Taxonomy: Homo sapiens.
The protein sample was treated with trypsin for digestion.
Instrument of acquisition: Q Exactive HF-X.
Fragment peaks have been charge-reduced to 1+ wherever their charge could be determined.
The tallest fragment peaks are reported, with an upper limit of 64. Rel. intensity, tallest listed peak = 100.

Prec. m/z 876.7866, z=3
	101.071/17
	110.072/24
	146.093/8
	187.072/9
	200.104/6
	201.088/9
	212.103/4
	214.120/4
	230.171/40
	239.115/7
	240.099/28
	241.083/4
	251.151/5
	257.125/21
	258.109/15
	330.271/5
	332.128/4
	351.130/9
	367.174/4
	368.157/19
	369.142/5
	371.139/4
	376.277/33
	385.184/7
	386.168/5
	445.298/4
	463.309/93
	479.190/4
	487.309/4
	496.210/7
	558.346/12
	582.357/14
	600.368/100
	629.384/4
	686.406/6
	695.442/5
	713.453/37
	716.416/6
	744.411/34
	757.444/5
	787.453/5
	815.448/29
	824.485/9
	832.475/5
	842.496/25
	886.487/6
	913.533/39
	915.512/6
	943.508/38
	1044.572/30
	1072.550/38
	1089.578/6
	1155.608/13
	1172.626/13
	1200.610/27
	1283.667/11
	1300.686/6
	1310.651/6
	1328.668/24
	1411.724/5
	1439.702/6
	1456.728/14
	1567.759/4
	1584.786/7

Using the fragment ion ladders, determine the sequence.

The precursor ion (m/z 876.7866, charge 3+) has a neutral mass of 2627.338 Da.

The y ladder begins at 19.018 (water plus a proton) and is read from the C-terminus:
y1 376.277: +357.259 = K(+229.16)
y2 463.309: +87.032 = S
y3 600.368: +137.059 = H
y4 713.453: +113.085 = L/I
y5 842.496: +129.043 = E
y6 913.533: +71.037 = A
y7 1044.572: +131.039 = M
y8 1172.626: +128.054 = Q
y9 1300.686: +128.060 = Q
Step from the final y ion to the whole peptide (MH+): 1327.66 = an unresolved gap

Reading from the N-terminal end, the b series starts at a proton (1.007):
b? 187.072: +186.065 = tentatively W, or A + D, or E + G, order unknown
b? 258.109: +71.037 = A
b? 744.411: +486.302 = tentatively E + K(+229.16), order unknown
b? 815.448: +71.037 = A
b? 943.508: +128.060 = Q
b? 1072.550: +129.042 = E
b? 1200.610: +128.060 = Q
b? 1328.668: +128.058 = Q
b? 1456.728: +128.060 = Q
b? 1584.786: +128.058 = Q

So far the sequence reads [gap 186.065]A[gap 486.302]AQEQQQQMAELHSK(+229.16), with masses in place of the unread parts. Leu and Ile weigh the same, so both are written L.

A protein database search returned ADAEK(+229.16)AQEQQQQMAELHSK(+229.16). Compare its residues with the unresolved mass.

186.065: AD, 186.064 by calculation
486.302: EK(+229.16), 486.300 by calculation
Calculated mass 2627.338 Da; observed 2627.338 Da.

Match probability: 99%
Peak annotations:
ion	m/z
imm Q	101.071
imm H	110.072
b2	187.072
internal-AQ	200.104
internal-AE	201.088
whole tag	230.171
b3-H2O	240.099
internal-LH	251.151
internal-QQ	257.125
b3	258.109
internal-MAE	332.128
internal-QEQ-H2O	368.157
b4-H2O	369.142
y1	376.277
internal-QQQ	385.184
internal-QEQ	386.168
y2-H2O	445.298
y2	463.309
internal-EK(+229.16)	487.309
internal-AEK(+229.16)	558.346
y3-H2O	582.357
y3	600.368
internal-AEK(+229.16)A	629.384
internal-EK(+229.16)AQ	686.406
y4-H2O	695.442
y4	713.453
a5	716.416
b5	744.411
a6	787.453
b6	815.448
y5-H2O	824.485
y5	842.496
y6	913.533
a7	915.512
b7	943.508
y7	1044.572
b8	1072.550
y8-NH3	1155.608
y8	1172.626
b9	1200.610
y9-NH3	1283.667
y9	1300.686
b10-H2O	1310.651
b10	1328.668
y10-NH3	1411.724
b11-NH3	1439.702
b11	1456.728
b12-NH3	1567.759
b12	1584.786